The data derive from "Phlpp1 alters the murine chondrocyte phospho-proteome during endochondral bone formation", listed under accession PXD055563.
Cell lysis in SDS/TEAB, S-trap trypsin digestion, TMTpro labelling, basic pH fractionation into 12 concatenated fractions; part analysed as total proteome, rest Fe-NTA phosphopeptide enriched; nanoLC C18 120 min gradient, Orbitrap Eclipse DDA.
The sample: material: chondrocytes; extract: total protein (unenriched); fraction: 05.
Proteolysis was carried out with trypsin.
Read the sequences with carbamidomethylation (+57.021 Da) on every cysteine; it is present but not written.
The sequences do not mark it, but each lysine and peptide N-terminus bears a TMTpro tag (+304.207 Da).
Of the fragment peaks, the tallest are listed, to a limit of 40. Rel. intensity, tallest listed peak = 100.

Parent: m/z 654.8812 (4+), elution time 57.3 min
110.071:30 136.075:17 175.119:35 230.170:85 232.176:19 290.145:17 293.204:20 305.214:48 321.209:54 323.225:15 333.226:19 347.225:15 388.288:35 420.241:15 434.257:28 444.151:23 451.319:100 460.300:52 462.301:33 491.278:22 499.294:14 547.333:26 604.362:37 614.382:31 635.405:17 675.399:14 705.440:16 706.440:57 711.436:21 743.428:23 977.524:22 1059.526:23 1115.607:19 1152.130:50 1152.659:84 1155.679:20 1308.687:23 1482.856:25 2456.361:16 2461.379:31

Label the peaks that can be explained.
{"y1 +K": 451.319, "y2 +Y": 614.382, "y3 +E": 743.428, "y5 +AY": 977.524, "b1 +E": 434.257, "b6³⁺": 547.333, "Y immonium": 136.075, "cleaved tag": 305.214}

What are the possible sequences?
* EKPKEDAYEYK	high

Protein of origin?
U3 small nucleolar ribonucleoprotein protein MPP10 (Mphosph10, Q810V0), residues 446 to 456.

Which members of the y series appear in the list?
y1, y2, y3 and y5.

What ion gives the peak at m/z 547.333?
It is b6³⁺ at m/z 547.333: the first 6 residues (EKPKED), charge 3+.